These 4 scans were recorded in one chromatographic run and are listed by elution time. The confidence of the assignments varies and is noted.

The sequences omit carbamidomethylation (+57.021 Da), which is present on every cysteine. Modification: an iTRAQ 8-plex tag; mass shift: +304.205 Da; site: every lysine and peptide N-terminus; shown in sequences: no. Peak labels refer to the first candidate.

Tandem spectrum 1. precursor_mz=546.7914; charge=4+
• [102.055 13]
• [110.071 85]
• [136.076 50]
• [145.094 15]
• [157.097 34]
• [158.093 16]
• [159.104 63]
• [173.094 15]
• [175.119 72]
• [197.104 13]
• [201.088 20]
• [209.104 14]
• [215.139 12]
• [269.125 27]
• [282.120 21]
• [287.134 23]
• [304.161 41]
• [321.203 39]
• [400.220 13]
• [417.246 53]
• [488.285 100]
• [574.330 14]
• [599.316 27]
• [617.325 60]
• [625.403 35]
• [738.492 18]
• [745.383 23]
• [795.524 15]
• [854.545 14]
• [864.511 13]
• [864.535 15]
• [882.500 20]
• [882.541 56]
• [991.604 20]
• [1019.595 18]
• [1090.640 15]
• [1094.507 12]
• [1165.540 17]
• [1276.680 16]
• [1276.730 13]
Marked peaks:
102.055  immonium E
110.071  immonium H
136.076  immonium Y
158.093  y(1)-NH3+
175.119  y(1)+
287.134  y(2)-NH3+
304.161  y(2)+
599.316  b(8)++
Sequence: YGYTHLSAGELLRDER
Match probability: 50%
Close rivals: none of these, probability 50%
Observed mass: 2183.136 Da

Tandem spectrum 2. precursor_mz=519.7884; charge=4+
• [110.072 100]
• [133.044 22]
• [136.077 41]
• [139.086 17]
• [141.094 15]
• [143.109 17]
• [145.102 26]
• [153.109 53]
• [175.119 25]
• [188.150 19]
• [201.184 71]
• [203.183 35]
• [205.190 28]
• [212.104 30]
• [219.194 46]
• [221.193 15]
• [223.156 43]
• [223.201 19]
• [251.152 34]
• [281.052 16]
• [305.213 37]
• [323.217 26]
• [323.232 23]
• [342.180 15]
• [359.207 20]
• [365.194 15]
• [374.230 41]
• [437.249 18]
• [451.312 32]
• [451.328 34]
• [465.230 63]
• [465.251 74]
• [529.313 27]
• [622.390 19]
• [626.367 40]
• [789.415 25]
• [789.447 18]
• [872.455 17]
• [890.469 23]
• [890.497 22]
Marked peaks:
110.072  immonium H
133.044  immonium C(cam)
305.213  intact tag
365.194  int(HLN)
437.249  a(1)+
451.312  y(1)+
465.251  b(1)+
622.390  y(3)+
789.415  b(4)+
872.455  b(5)-H2O+
890.469  b(5)+
Sequence: CPNLTHLNLSGNK
Match probability: 90%
Calculated monoisotopic mass: 2075.1407 Da
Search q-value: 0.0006
Observed mass: 2075.124 Da
Residues the ladder does not order: P2-L4, H6-S10, G11-N12

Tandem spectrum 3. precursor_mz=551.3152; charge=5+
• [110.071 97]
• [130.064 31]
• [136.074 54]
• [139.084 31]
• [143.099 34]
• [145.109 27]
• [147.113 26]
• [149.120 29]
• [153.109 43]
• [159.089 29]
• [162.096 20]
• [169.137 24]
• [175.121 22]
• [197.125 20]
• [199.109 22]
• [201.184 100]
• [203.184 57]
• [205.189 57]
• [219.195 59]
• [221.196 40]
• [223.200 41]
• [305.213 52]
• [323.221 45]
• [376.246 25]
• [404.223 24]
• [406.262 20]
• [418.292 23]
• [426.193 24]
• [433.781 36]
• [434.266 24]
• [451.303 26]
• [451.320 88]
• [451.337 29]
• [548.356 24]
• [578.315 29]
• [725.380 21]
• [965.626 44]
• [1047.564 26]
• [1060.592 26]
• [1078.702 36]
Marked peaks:
305.213  intact tag
433.781  b(2)++
451.320  y(1)+
965.626  b(3)+
1078.702  b(4)+
Sequence: KEVIPVNVPEAQEEMK
Match probability: 35%
Close rivals: none of these, probability 65%
Observed mass: 2751.540 Da

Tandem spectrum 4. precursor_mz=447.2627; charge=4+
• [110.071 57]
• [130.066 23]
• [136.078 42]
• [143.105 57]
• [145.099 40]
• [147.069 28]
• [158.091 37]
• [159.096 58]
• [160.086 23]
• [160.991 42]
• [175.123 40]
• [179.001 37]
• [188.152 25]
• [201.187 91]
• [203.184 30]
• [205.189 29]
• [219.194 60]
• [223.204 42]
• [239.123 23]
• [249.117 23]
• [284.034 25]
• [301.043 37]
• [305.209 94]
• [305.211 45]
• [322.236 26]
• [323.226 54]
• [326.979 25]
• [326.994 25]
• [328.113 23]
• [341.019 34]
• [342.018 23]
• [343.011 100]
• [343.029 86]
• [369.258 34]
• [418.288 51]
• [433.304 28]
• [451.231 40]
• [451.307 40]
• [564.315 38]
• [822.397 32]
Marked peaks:
158.091  y(1)-NH3+
305.211  intact tag
369.258  b(1)++
451.231  y(3)+
564.315  y(4)+
822.397  y(6)+
Sequence: KQVEELFER
Match probability: 90%
Calculated monoisotopic mass: 1785.0246 Da
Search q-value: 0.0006
Observed mass: 1785.022 Da
Residues the ladder does not order: Q2-V3, F7-R9

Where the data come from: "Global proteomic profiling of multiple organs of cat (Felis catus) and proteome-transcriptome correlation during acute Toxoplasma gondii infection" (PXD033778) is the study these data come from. The specimen is from Felis catus. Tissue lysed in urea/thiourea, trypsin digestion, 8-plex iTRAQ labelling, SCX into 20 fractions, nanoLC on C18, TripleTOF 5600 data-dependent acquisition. Sample conditions: time: 7 days post-infection. Digest: trypsin. MS instrument: TripleTOF 5600.